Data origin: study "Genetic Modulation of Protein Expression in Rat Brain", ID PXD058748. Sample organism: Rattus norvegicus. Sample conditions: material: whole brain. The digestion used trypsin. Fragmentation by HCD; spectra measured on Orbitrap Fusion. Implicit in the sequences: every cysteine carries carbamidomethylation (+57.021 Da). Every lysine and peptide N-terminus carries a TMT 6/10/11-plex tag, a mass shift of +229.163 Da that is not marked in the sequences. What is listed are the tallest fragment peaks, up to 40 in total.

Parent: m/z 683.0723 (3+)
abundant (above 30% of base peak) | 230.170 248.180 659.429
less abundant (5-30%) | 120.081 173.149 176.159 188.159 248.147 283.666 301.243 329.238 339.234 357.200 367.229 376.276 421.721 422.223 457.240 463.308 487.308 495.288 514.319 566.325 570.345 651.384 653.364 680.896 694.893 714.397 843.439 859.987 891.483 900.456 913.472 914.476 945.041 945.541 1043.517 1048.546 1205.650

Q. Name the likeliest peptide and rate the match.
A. VGQAEESTKPVSK, very strong

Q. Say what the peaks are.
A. 376.276 is y1, 463.308 is y2, 659.429 is y4, 859.987 is y12^2, 329.238 is b1, 514.319 is b3, 714.397 is b5, 843.439 is b6, 694.893 is b9^2, 301.243 is a1, 230.170 is tag ion

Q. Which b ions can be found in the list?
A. b1, b3, b5, b6 and b9.

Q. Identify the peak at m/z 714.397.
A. Assignment for m/z 714.397: b5, i.e. the first 5 residues (VGQAE), charge 1+.